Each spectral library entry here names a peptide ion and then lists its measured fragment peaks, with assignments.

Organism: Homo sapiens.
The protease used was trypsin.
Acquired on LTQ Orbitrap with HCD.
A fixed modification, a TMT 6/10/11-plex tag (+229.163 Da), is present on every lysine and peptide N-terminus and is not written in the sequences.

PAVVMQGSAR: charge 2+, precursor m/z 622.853
112.087; 8 immonium R-NH3 | 114.066; 5 | 115.087; 7 | 116.071; 7 | 143.118; 6 | 158.093; 22 y_1-NH3+ | 169.097; 5 | 175.119; 55 y_1+ | 186.153; 8 | 188.160; 13 |
229.129; 5 y_2-NH3+ | 230.170; 100 whole tag | 301.244; 6 | 329.239; 8 | 370.265; 8 a_2+ | 373.184; 8 y_4-NH3+ | 390.209; 8 y_4+ | 398.260; 27 b_2+ | 446.271; 14 | 458.282; 7 |
469.334; 6 a_3+ | 497.329; 34 b_3+ | 501.322; 6 | 518.267; 7 y_5+ | 573.309; 41 | 596.397; 38 b_4+ | 649.309; 9 y_6+ | 672.368; 67 | 727.438; 13 b_5+ | 748.374; 12 y_7+ |
799.401; 5 | 847.445; 10 y_8+ | 855.494; 6 b_6+ | 918.486; 11 y_9+ | 1015.536; 30 | 1070.549; 7 | 1072.556; 9 | 1086.570; 20 | 1087.573; 46 | 1090.580; 33
Conf.: 0.99

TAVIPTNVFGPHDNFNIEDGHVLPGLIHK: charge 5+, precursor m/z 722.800
110.071; 100 immonium H | 120.081; 14 immonium F | 155.082; 8 internal GP | 167.093; 7 internal GH-CO | 171.113; 5 internal AV | 181.097; 6 | 195.088; 7 internal GH | 230.170; 21 whole tag | 257.171; 32 y_2++ | 268.166; 11 internal LPG |
294.156; 6 internal GHV | 295.140; 9 internal PTN-H2O | 310.115; 7 internal DGH | 313.151; 9 internal PTN | 313.713; 4 y_3++ | 331.218; 5 b_1+ | 353.255; 5 | 376.276; 43 y_1+ | 402.255; 20 b_2+ | 409.183; 5 internal DGHV |
447.289; 16 y_6++ | 473.329; 7 a_3+ | 501.324; 61 b_3+ | 503.835; 7 y_7++ | 513.336; 53 y_2+ | 586.414; 5 a_4+ | 614.408; 87 b_4+ | 626.420; 12 y_3+ | 709.410; 5 | 796.525; 7 y_5+ |
812.510; 6 b_6+ | 826.420; 6 | 840.504; 6 | 893.578; 45 y_6+ | 920.489; 5 b_15++ | 926.552; 11 b_7+ | 977.506; 8 b_16++ | 1006.662; 10 y_7+ | 1025.626; 4 b_8+ | 1184.594; 7 b_20++
Conf.: 0.99

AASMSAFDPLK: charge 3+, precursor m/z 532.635
110.072; 11 | 120.081; 100 immonium F | 136.076; 23 | 147.059; 5 | 159.076; 4 internal AS | 175.119; 5 | 183.149; 14 | 185.093; 5 | 188.160; 4 | 191.118; 7 |
230.171; 52 whole tag | 248.182; 9 | 263.103; 9 internal FD | 273.213; 5 a_1+ | 293.711; 16 y_3++ | 301.208; 8 b_1+ | 330.174; 9 | 343.255; 5 | 359.250; 4 y_1-NH3+ | 367.229; 6 |
372.245; 14 b_2+ | 376.245; 4 | 376.276; 93 y_1+ | 459.277; 30 b_3+ | 462.256; 4 | 489.360; 47 y_2+ | 499.348; 4 | 562.323; 5 a_4+ | 586.413; 50 y_3+ | 590.318; 27 b_4+ |
618.381; 7 | 649.355; 7 a_5+ | 659.339; 26 b_5-H2O+ | 677.350; 36 b_5+ | 687.387; 9 | 701.440; 5 y_4+ | 720.389; 9 a_6+ | 730.375; 7 b_6-H2O+ | 748.387; 20 b_6+ | 1010.483; 5 b_8+
Conf.: 0.99